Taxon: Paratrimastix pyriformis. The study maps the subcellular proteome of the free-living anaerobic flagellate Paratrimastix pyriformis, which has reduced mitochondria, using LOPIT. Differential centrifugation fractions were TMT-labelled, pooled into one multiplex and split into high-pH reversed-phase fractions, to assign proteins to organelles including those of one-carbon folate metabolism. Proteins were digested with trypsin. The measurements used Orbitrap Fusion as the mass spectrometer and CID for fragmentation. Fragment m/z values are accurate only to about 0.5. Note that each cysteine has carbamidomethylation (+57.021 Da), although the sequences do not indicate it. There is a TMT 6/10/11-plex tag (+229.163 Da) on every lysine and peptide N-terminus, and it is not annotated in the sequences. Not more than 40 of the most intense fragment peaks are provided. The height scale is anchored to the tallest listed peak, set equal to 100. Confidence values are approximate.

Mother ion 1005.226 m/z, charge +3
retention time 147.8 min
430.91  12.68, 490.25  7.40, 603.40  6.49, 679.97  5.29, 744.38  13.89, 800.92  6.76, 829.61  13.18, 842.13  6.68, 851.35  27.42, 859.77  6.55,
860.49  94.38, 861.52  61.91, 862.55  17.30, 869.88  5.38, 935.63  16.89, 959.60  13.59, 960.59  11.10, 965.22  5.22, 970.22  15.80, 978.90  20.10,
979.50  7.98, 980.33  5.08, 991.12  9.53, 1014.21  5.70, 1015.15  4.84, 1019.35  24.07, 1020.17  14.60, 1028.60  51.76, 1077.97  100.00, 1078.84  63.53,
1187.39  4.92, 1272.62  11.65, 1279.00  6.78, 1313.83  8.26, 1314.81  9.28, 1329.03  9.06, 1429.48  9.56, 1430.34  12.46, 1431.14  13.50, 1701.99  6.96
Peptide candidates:
* EIGLWFRPEEITPASVVPCINK - 0.90
Modifications: only the fixed ones
Elemental formula: C133[13C]8H223N31[15N]2O37S
Monoisotopic mass: 3012.6512 Da
Intensity explained: 53%
Backbone bonds with an ion: 8 of 21
Protein's organism: Paratrimastix pyriformis
Residues the ladder does not order: E1-E10, P13-S15, P18-C19, N21-K22
Assigned peaks:
430.91  y5++
490.25  y2
603.40  y3
744.38  b10++
800.92  b11++
851.35  b12++
860.49  y5
861.52  y5 13C
959.60  y6
978.90  b15++
1019.35  b16-H2O++
1077.97  b17++
1313.83  y10